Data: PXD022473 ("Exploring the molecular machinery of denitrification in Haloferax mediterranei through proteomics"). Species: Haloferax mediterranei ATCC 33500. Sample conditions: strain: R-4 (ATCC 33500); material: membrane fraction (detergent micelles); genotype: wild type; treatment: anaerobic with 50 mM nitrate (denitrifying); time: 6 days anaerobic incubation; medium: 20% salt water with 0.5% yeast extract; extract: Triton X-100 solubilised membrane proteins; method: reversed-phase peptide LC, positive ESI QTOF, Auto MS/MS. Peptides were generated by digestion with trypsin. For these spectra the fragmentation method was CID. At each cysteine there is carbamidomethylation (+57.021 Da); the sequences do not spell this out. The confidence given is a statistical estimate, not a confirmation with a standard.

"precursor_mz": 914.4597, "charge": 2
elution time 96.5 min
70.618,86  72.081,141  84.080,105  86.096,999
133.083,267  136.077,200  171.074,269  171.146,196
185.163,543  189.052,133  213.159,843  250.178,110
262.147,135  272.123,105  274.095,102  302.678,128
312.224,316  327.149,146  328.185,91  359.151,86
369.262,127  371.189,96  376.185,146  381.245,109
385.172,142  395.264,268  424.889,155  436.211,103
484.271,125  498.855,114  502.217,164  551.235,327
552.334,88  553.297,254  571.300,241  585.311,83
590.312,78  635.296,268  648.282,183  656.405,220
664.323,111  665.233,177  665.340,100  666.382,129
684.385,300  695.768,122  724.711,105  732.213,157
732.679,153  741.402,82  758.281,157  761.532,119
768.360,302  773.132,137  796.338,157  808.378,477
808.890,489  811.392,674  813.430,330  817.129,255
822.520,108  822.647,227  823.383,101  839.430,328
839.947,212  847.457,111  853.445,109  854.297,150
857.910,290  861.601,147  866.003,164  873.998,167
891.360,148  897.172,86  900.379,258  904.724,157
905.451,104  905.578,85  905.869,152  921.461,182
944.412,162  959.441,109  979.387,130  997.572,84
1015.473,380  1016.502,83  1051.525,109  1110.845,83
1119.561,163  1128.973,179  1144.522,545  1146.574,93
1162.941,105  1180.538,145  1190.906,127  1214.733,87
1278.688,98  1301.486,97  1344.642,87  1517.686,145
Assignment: IVVGDSIEGFFLDSSSR
Est. probability: 0.99
Lower-ranked matches: none in contention
Modifications: none
Precursor error: -0.1 ppm
Matched intensity: 42%
Source protein: Transmembrane glycoprotein / HTH domain protein (HFX_2039, I3R671)
Residues: 154-170
Protein's organism: Haloferax mediterranei
Residues the ladder does not order: G4-D5, G9-F10, S16-R17
Peaks accounted for: 72.081 (Imm-V), 86.096 (Imm-L/I), 185.163 (a2), 213.159 (b2), 262.147 (y2), 272.123 (int. VGD), 312.224 (b3), 359.151 (int. VGDS), 371.189 (int. VVGD), 376.185 (int. FLD), 436.211 (y4), 484.271 (b5), 551.235 (y5), 553.297 (b6-H2O), 571.300 (b6), 664.323 (y6), 666.382 (b7-H2O), 684.385 (b7), 808.378 (y15^2+), 811.392 (y7), 813.430 (b8), 857.910 (y16^2+), 905.451 (precursor-H2O^2+), 1015.473 (y9), 1144.522 (y10), 1146.574 (b11-H2O), 1344.642 (y12)